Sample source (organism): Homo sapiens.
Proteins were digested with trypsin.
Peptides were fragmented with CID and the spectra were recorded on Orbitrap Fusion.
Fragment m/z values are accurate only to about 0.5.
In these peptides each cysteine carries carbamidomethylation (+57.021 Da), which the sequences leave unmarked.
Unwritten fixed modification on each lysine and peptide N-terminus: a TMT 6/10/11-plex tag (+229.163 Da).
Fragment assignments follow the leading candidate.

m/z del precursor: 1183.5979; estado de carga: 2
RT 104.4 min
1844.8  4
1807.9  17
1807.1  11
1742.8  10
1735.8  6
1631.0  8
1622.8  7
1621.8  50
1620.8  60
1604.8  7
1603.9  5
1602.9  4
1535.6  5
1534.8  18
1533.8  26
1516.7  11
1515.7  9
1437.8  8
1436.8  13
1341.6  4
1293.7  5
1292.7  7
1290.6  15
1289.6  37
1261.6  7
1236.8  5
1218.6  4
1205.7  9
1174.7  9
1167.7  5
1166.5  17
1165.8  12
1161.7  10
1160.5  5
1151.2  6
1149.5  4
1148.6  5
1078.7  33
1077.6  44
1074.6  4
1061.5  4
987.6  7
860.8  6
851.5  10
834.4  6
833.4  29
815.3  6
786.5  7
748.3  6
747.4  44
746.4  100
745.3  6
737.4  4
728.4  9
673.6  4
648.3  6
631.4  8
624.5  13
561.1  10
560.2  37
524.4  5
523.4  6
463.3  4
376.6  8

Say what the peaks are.
y_2	523.4
y_3	624.5
y_4	737.4
y_5	851.5
y_7	1077.6
y_8	1148.6
y_9	1205.7
y_10	1292.7
y_12	1436.8
y_13	1533.8
y_14	1620.8
y_15	1735.8
y_16	1807.1
b_3	560.2
b_4	631.4
b_5	746.4
b_6	833.4
b_8	987.6
b_9	1074.6
b_10	1161.7
b_11	1218.6
b_12	1289.6
b_14	1515.7
b_16	1742.8
y_14-H2O	1602.9
y_14-NH3	1603.9
b_5-H2O	728.4
b_6-H2O	815.3
a_12	1261.6
precursor-H2O++	1174.7
b_3 M+1	561.1
b_5 M+1	747.4
y_7 M+1	1078.7
y_8 M+1	1149.5
b_12 M+1	1290.6
y_10 M+1	1293.7
y_12 M+1	1437.8
y_13 M+1	1534.8
y_14 M+1	1621.8

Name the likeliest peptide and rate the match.
SQDADSPGSSGAPENLTFK (confidence 0.99)

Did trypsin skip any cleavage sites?
None.

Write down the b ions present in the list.
b3, b4, b5, b6, b8, b9, b10, b11, b12, b14 and b16.

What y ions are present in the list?
y2, y3, y4, y5, y7, y8, y9, y10, y12, y13, y14, y15 and y16.